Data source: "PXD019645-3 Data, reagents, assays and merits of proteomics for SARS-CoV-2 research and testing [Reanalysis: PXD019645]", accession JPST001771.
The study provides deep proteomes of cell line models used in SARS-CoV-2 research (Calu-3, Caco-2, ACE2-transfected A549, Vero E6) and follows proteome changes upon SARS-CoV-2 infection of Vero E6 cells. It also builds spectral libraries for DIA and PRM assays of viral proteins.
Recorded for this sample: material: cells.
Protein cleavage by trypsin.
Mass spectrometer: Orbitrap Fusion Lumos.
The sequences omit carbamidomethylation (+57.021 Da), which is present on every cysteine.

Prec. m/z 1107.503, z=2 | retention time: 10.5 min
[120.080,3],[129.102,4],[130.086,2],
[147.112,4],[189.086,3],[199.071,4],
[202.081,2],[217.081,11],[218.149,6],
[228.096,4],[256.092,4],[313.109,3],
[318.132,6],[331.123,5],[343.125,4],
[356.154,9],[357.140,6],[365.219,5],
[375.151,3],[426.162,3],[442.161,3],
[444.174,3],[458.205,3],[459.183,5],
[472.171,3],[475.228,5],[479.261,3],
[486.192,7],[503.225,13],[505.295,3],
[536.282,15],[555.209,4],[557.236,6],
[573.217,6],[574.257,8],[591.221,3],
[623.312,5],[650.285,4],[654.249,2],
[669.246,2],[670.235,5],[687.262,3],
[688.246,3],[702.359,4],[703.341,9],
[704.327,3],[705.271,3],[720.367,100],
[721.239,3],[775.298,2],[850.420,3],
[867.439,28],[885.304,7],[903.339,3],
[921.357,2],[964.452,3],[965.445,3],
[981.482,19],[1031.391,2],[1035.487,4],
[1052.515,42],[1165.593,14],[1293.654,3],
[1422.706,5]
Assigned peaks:
120.080: imm(F)
129.102: y1-18
130.086: y1-17
147.112: y1
189.086: a2
199.071: b2-18
202.081: internal-NS
217.081: b2
218.149: y2
318.132: b3
331.123: internal-SEN
356.154: internal-PSGN
357.140: b4-18
365.219: y3
375.151: b4
444.174: b5-18
459.183: internal-NSEQ
479.261: y4
503.225: internal-PSGNF
536.282: y5
573.217: b6-18
591.221: b6
623.312: y6
687.262: b7-18
688.246: b7-17
702.359: y7-18
703.341: y7-17
705.271: b7
720.367: y7
850.420: y8-17
867.439: y8
903.339: b9-18
921.357: b9
964.452: y9-17
981.482: y9
1031.391: b10-18
1035.487: y10-17
1052.515: y10
1165.593: y11
1293.654: y12
1422.706: y13
Rank 1: TDTGSENSEQIANFPSGNFAK, 99%
Modifications: none; Intensity explained: 80%; Order not fixed by the main ion series: T1-D2, S5-E6